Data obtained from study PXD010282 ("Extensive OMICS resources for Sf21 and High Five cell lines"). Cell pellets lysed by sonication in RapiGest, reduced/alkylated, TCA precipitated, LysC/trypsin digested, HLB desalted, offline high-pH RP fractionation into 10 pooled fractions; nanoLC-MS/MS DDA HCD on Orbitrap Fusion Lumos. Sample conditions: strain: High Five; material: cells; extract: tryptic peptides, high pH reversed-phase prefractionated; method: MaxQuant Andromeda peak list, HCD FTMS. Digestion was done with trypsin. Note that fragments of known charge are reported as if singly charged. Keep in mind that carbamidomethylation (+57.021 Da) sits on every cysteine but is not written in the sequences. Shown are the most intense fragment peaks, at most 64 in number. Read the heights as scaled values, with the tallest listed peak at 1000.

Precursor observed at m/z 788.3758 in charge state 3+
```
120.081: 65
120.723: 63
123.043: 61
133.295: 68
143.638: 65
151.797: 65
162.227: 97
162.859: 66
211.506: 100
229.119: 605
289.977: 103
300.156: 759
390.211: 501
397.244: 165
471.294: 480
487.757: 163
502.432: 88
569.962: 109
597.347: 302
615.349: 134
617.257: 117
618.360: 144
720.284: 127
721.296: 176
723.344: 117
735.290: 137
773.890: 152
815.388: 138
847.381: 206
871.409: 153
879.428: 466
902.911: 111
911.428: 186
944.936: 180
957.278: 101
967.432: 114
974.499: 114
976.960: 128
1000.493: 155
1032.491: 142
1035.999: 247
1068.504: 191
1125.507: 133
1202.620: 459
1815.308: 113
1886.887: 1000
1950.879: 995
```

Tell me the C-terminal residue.
The residue is arginine (R).

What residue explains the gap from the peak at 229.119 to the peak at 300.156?
The spacing comes out at 71.037. That corresponds to alanine (A), residue mass 71.037.

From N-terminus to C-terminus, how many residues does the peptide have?
20 residues.

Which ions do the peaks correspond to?
y3 (390.211), y8 (974.499), y8++ (487.757), y10 (1202.620), y12++ (723.344), y13++ (773.890), y14++ (847.381), y15++ (911.428), y16 (1950.879), y17++ (1032.491), y19++ (1125.507), b2 (229.119), b3 (300.156), y15-CH4SO++ (879.428), y15-NH3++ (902.911), y16-CH4SO (1886.887), y16-NH3++ (967.432), y17-CH4SO++ (1000.493)

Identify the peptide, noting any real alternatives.
LDALEQM[Oxidation]TQDLDRELADSQR
Reliability: 0.99

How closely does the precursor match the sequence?
Theoretical m/z = 788.3763, thus error = -0.6 ppm.

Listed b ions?
b2 and b3.

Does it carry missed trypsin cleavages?
1, C-terminal to R13.